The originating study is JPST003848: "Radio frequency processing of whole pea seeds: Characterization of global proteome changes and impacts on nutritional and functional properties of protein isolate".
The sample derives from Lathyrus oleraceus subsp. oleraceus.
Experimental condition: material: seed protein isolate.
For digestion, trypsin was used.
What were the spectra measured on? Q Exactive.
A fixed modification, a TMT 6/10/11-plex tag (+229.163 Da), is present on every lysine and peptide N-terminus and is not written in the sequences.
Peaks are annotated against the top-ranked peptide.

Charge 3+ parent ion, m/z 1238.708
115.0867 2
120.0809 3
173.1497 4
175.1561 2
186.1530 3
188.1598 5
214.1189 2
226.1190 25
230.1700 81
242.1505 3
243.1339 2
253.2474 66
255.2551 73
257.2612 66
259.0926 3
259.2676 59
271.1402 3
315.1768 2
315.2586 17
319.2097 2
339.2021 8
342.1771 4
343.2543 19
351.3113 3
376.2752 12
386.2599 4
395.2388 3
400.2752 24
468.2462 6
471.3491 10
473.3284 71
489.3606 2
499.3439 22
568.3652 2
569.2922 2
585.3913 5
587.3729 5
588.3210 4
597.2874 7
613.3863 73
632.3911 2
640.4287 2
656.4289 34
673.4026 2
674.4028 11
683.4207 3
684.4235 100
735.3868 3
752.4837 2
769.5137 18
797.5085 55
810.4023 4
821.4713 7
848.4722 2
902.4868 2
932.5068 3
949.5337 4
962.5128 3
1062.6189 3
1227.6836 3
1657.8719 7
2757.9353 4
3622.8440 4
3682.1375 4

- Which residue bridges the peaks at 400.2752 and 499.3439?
  Gap of 99.0687 observed, consistent with residue mass 99.0684 for valine (V).

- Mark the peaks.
  376.28  y(1)
473.33  y(2)
587.37  y(3)
674.40  y(4)
821.47  y(5)
949.53  y(6)
1062.62  y(7)
343.25  b(1)
400.28  b(2)
499.34  b(3)
613.39  b(4)
684.42  b(5)
797.51  b(6)
1227.68  b(18)++
932.51  y(6)-NH3
315.26  a(1)
471.35  a(3)
585.39  a(4)
656.43  a(5)
769.51  a(6)
214.12  int VN
226.12  int PQ
242.15  int QI
243.13  int IE
259.09  int EE
271.14  int GVN
339.20  int IPQ
342.18  int GVNA
468.25  int PQIE
588.32  int KDD
597.29  int PQIEE
735.39  int FKDD
120.08  immonium F
230.17  cleaved tag

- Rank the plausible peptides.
  IGVNAIPQIEEVNIFKDDVVIQFSNPK (very high, 99%)

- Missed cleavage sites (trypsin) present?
  Uncut after K16; total 1.